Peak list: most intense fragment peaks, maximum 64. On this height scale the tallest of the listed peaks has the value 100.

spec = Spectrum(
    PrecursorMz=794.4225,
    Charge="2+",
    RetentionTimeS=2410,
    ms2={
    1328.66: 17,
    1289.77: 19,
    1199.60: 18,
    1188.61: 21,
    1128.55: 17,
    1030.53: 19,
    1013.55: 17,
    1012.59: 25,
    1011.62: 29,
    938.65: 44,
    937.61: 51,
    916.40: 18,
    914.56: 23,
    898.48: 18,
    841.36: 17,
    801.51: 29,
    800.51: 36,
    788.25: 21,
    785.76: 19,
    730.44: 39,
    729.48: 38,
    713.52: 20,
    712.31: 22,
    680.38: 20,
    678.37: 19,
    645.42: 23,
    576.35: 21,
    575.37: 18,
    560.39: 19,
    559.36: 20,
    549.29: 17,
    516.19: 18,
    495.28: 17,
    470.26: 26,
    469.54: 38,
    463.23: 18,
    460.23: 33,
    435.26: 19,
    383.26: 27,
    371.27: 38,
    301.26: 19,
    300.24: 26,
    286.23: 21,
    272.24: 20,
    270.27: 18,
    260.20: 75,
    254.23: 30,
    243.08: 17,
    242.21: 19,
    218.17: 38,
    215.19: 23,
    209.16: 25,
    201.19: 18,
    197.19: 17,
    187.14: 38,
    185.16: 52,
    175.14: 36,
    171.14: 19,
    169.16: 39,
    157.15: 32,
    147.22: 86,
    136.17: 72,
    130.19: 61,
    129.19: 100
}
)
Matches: {"EGITSYHAGLVAELK": "confident"}
Matched intensity: 51%; Bonds covered: 11 of 14; Neutral mass: 1586.830 Da; Order taken from the database: E1-G2, T4-Y6
Fragment assignments: y1 147.22, y2 260.20, y4 460.23, y5 559.36, y7 729.48, y8 800.51, y9 937.61, y9^2 469.54, b2 187.14, b3 300.24, b7 788.25, b9 916.40, b11 1128.55, b12 1199.60, b13 1328.66, y1-H2O 129.19, y2-H2O 242.21, y3-H2O 371.27, b2-H2O 169.16, b4-H2O 383.26, b5-H2O 470.26, b8-H2O 841.36, b9-H2O 898.48, b10-H2O 1011.62, a3 272.24, precursor-H2O^2 785.76, Imm-Y 136.17

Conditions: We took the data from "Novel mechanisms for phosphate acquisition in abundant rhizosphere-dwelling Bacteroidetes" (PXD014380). The sample analysed here came from Flavobacterium sp. 316. Experimental condition: strain: DSM2064 (UW101); treatment: phosphate replete; dose: 1.4 mM KH2PO4; medium: Minimal A medium with glucose. Protease: trypsin. Instrument of acquisition: Orbitrap Fusion ETD. Fragment masses are of low resolution, good to about 0.5 m/z.